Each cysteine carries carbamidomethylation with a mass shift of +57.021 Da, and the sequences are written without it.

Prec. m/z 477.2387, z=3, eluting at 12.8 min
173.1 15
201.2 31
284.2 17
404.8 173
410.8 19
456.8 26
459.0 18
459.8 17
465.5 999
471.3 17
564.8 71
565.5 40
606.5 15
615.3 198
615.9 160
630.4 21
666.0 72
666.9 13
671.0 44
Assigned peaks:
ion	m/z
y10++	564.8
y12++ +TT	666.0
b2 +VT	201.2
y11-H2O+++	404.8
b6 or y11++	615.3
Candidate sequences:
* VTTPDTSTTQHNK | 0.90
Modified residues: none | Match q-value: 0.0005 | Order taken from the database: P4-K13

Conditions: Instrument: Orbitrap Fusion ETD, CID. MS2 resolution: low (0.5 m/z tolerance). Sample: chemically synthesised peptides.